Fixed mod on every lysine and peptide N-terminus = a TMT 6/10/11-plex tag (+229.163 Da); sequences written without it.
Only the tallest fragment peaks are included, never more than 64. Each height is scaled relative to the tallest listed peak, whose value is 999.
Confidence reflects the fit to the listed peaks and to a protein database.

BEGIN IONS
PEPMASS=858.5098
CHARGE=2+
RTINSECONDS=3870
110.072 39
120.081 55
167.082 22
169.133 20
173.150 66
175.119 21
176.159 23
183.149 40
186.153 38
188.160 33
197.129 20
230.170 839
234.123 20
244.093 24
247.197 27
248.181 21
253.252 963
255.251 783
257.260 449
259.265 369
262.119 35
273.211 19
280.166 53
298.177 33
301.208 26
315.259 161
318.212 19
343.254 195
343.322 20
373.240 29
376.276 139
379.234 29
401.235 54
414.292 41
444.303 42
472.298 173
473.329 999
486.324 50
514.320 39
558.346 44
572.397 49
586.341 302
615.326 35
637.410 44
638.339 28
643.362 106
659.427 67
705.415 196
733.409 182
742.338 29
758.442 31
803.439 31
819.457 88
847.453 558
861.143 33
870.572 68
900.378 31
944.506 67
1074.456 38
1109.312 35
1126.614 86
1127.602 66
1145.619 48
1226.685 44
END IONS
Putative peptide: IENFNPISVPK [0.99]
Modified residues: only the fixed ones
Theoretical neutral mass: 1715.0024 Da
Matched intensity: 53%
Protein's organism: Pisum sativum
Observed mass: 1715.005 Da
Order taken from the database: none
Peak identities: 120.081 is imm(F); 230.170 is whole tag; 280.166 is int. PIS-H2O; 298.177 is int. PIS; 315.259 is a1+; 343.254 is b1+; 376.276 is y1+; 444.303 is a2+; 472.298 is b2+; 473.329 is y2+; 558.346 is a3+; 572.397 is y3+; 586.341 is b3+; 659.427 is y4+; 705.415 is a4+; 733.409 is b4+; 819.457 is a5+; 847.453 is b5+; 944.506 is b6+; 1126.614 is b8-H2O+; 1127.602 is b8-NH3+

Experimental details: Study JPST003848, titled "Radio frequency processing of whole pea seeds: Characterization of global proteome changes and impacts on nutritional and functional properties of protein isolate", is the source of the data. The sample comes from Lathyrus oleraceus subsp. oleraceus. The sample: material: seed protein isolate. Enzyme used for proteolysis: trypsin. What were the spectra measured on? Q Exactive.